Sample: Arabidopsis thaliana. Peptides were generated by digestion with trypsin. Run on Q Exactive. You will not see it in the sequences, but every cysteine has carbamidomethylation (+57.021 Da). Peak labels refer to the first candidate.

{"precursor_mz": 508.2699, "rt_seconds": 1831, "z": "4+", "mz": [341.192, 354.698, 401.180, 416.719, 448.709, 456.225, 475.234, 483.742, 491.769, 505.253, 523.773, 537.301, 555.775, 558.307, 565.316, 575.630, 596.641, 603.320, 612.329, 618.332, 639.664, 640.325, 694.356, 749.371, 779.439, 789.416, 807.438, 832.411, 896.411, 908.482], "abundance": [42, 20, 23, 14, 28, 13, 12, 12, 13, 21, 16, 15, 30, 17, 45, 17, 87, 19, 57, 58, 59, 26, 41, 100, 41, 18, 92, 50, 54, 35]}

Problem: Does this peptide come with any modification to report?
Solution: Yes. Present: oxidation on M11.

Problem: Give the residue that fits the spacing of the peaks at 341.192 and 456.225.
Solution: Spacing 115.033 -> aspartate (D), residue mass 115.027.

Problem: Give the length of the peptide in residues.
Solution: The peptide has 18 residues.

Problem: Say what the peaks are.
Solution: {"341.19": "y3 +HGK", "456.23": "y4 +D", "749.37": "y7 +GHV", "896.41": "y8 +M(+15.99)", "448.71": "y8 2+", "505.25": "y9 2+ +I", "555.78": "y10 2+ +T", "612.33": "y11 2+ +I", "558.31": "y15 3+", "596.64": "y16 3+ +D", "639.66": "y17 3+ +E", "807.44": "b7", "832.41": "y8-CH4SO", "523.77": "y10-CH4SO 2+", "603.32": "y11-H2O 2+", "789.42": "b7-H2O", "401.18": "int. EDR"}

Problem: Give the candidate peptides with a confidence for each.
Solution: LEDRPPVITIM(+15.99)GHVDHGK - secure, 99%

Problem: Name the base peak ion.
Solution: The peak at m/z 749.371 is y7: the last 7 residues (GHVDHGK), charge 1+.

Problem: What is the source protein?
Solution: Translation initiation factor IF-2, chloroplastic (At1g17220, Q9SHI1), residues 497 to 514; number of other genes with the same peptide: 1.

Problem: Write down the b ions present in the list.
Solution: b7.

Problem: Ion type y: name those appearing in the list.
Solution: y3, y4, y7, y8, y9, y10, y11, y15, y16 and y17.